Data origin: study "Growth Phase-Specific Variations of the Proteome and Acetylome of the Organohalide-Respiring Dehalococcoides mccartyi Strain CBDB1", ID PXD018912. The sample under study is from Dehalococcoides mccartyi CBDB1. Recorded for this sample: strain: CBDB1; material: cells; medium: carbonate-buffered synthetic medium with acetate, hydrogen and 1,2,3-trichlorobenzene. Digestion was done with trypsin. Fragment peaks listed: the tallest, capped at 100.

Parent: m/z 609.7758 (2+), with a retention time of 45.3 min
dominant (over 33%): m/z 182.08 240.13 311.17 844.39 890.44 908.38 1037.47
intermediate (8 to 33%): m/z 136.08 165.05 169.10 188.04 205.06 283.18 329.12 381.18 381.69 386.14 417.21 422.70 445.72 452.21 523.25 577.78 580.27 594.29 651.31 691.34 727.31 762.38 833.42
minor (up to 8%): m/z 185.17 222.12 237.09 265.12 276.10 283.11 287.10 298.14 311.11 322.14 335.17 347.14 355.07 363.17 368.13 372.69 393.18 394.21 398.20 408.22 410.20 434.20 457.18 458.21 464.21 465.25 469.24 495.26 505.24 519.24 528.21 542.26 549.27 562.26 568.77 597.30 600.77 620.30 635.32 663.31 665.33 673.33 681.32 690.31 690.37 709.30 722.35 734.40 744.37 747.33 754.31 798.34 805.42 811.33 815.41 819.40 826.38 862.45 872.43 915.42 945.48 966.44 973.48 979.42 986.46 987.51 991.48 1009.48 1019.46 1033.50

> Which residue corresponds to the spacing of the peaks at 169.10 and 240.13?
For a gap of 71.03, the match is alanine (A), with residue mass 71.04.

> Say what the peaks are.
182.08 y1
329.12 y2
386.14 y3
457.18 y4
528.21 y5
754.31 y7
811.33 y8
908.38 y9
979.42 y10
169.10 b2
240.13 b3
311.17 b4
408.22 b5
465.25 b6
691.34 b8
762.38 b9
833.42 b10
890.44 b11
1037.47 b12
265.12 y2-64
311.11 y2-18
322.14 y3-64
368.13 y3-18
393.18 y4-64
464.21 y5-64
747.33 y8-64
844.39 y9-64
915.42 y10-64
986.46 y11-64
222.12 b3-18
673.33 b8-18
744.37 b9-18
815.41 b10-18
872.43 b11-18
973.48 b12-64
1019.46 b12-18
283.18 a4
805.42 a10
862.45 a11
1009.48 a12
577.78 precursor-64(2+)
600.77 precursor-18(2+)
205.06 internal GM(ox)
276.10 internal AGM(ox)
298.14 internal PEA
347.14 internal AAGM(ox)
381.18 internal PGPE
394.21 internal PAAPG
452.21 internal PGPEA
523.25 internal PGPEAA
136.08 immonium Y

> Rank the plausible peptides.
APAAPGPEAAGM(ox)Y (prob. 0.98)

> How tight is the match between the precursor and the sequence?
Compared with the calculated m/z (609.7766), the error amounts to -1.3 ppm.